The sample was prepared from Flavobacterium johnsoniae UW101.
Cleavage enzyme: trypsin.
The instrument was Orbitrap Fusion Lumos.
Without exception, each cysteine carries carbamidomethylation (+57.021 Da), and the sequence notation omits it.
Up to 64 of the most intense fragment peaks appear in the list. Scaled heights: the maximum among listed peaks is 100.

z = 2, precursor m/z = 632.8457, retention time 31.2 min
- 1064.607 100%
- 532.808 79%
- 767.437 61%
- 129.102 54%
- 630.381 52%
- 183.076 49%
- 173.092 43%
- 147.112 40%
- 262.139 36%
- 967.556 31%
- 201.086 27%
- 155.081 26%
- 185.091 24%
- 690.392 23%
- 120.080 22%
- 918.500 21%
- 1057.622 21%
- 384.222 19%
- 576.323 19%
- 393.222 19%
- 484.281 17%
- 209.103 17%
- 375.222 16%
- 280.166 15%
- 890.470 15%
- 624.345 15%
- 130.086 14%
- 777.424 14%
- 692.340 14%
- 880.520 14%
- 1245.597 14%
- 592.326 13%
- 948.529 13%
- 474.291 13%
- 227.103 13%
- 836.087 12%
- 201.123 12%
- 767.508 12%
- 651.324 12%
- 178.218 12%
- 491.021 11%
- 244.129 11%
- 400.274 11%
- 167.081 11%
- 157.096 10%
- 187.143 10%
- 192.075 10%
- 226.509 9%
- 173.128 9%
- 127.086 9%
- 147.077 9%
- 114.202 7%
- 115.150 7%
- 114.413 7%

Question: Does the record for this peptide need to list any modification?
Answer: Yes, specifically acetylation on the N-terminus.

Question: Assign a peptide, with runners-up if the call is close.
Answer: (ac)-ASPSLHGVVLDK (90%)

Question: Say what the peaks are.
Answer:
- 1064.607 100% y10+
- 532.808 79% y10++
- 767.437 61% y7+
- 129.102 54% y1-H2O+
- 630.381 52% y6+
- 183.076 49% b2-H2O+
- 173.092 43% a2+
- 147.112 40% y1+
- 262.139 36% y2+
- 967.556 31% y9+
- 201.086 27% b2+
- 155.081 26% ?
- 185.091 24% internal SP
- 690.392 23% ?
- 120.080 22% ?
- 918.500 21% ?
- 1057.622 21% ?
- 384.222 19% y7++
- 576.323 19% y11++
- 393.222 19% internal HGVV
- 484.281 17% y9++
- 209.103 17% ?
- 375.222 16% y3+
- 280.166 15% ?
- 890.470 15% b9+
- 624.345 15% ?
- 130.086 14% y1-NH3+
- 777.424 14% ?
- 692.340 14% b7+
- 880.520 14% y8+
- 1245.597 14% ?
- 592.326 13% ?
- 948.529 13% ?
- 474.291 13% y4+
- 227.103 13% ?
- 836.087 12% ?
- 201.123 12% internal SL
- 767.508 12% ?
- 651.324 12% ?
- 178.218 12% ?
- 491.021 11% ?
- 244.129 11% y2-H2O+
- 400.274 11% ?
- 167.081 11% internal SP-H2O
- 157.096 10% internal GV
- 187.143 10% ?
- 192.075 10% ?
- 226.509 9% ?
- 173.128 9% internal SL-CO
- 127.086 9% ?
- 147.077 9% ?
- 114.202 7% ?
- 115.150 7% ?
- 114.413 7% ?